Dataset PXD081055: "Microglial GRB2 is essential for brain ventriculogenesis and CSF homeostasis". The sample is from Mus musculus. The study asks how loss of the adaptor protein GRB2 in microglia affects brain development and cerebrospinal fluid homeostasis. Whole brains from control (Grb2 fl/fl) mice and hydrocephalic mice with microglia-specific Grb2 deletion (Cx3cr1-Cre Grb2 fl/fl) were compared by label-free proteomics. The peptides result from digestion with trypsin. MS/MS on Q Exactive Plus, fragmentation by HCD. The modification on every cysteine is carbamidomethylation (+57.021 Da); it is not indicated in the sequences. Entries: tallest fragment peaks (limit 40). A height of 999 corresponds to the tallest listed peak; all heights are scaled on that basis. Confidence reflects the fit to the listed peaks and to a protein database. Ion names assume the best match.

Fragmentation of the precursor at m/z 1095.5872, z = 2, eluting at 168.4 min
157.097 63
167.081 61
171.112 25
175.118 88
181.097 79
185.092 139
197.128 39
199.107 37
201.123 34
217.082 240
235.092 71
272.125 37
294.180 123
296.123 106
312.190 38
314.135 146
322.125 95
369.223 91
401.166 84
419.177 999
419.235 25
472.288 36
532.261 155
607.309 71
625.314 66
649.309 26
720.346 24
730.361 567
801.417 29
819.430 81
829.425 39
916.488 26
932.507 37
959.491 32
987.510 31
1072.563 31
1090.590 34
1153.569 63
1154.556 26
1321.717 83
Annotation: y(2) +ES (235.092), y(3) +S (322.125), y(4) +P (419.177), y(5) +L (532.261), y(7) +PT (730.361), y(8) +V (829.425), y(10) +AS (987.510), b(2) +GV (157.097), b(3) +D (272.125), b(6) +IYT (649.309), b(8) +GL (819.430), b(9) +L (932.507), b(11) +SA (1090.590), y(2)-H2O (217.082), y(4)-H2O (401.166), b(8)-H2O (801.417), b(11)-H2O (1072.563), int. PS-H2O (167.081), int. GL (171.112), int. PT-H2O (181.097), int. PS (185.092), int. VP (197.128), int. PT (199.107), int. LS (201.123), int. PTL-H2O (294.180), int. PSE-H2O (296.123), int. PTL (312.190), int. PSE (314.135), int. PTLPSE (625.314)
Ranking:
- GVDIYTGLLSALASVPTLPSES, 90%
Elemental formula: C98H160N22O34
Intensity explained: 86%
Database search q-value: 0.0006
Protein match: N-acyl-aliphatic-L-amino acid amidohydrolase (Acy1, A0A0R4J050)
Protein positions: 387-408
Taxon: Mus musculus
Neutral mass: 2189.160 Da
Residues the ladder does not order: G1-V2, I4-T6, G7-L8, S10-A11, A13-S14, P16-T17, E21-S22